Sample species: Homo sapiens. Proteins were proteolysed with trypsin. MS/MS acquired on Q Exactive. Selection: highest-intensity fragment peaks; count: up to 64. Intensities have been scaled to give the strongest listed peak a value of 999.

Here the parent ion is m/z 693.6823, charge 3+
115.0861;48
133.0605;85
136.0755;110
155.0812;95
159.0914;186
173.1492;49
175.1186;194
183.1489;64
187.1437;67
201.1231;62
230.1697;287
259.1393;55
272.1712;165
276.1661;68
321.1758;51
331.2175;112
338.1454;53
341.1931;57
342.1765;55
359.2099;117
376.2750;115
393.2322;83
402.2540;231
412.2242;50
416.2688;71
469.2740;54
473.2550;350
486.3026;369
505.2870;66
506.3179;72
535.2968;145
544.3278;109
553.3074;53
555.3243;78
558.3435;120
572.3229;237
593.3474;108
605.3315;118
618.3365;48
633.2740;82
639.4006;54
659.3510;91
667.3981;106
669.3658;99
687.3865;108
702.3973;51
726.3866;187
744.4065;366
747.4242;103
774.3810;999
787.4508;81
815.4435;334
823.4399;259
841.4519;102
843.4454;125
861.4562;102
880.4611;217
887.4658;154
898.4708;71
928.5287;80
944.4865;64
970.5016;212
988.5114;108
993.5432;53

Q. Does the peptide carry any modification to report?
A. Yes, report a TMT 6/10/11-plex tag on the N-terminus and phosphorylation on S13.

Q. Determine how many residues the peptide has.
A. Residues: 17.

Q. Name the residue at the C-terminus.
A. Arginine, i.e. R.

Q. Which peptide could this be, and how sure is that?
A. (+229.16)-ENVSDLTLGPGNS(+79.97)PITR
Estimated confidence: 0.99

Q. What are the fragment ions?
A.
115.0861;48 unknown
133.0605;85 unknown
136.0755;110 unknown
155.0812;95 GP internal
159.0914;186 unknown
173.1492;49 unknown
175.1186;194 y1
183.1489;64 unknown
187.1437;67 unknown
201.1231;62 unknown
230.1697;287 intact tag
259.1393;55 y2-NH3
272.1712;165 unknown
276.1661;68 y2
321.1758;51 unknown
331.2175;112 a1
338.1454;53 unknown
341.1931;57 unknown
342.1765;55 unknown
359.2099;117 b1
376.2750;115 unknown
393.2322;83 unknown
402.2540;231 unknown
412.2242;50 y8-H3PO4²⁺
416.2688;71 unknown
469.2740;54 y4-NH3
473.2550;350 b2
486.3026;369 y4
505.2870;66 unknown
506.3179;72 unknown
535.2968;145 unknown
544.3278;109 a3
553.3074;53 unknown
555.3243;78 y5-H3PO4
558.3435;120 unknown
572.3229;237 b3
593.3474;108 unknown
605.3315;118 unknown
618.3365;48 unknown
633.2740;82 unknown
639.4006;54 unknown
659.3510;91 b4
667.3981;106 unknown
669.3658;99 y6-H3PO4
687.3865;108 unknown
702.3973;51 unknown
726.3866;187 y7-H3PO4
744.4065;366 unknown
747.4242;103 unknown
774.3810;999 b5
787.4508;81 unknown
815.4435;334 unknown
823.4399;259 y8-H3PO4
841.4519;102 unknown
843.4454;125 unknown
861.4562;102 unknown
880.4611;217 y9-H3PO4
887.4658;154 b6
898.4708;71 unknown
928.5287;80 unknown
944.4865;64 unknown
970.5016;212 b7-H2O
988.5114;108 b7
993.5432;53 y10-H3PO4

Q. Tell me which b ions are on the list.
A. b1, b2, b3, b4, b5, b6 and b7.

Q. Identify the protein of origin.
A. AMMECR1-like protein (AMMECR1L, Q6DCA0), residues 62 to 78.

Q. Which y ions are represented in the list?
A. y1, y2 and y4.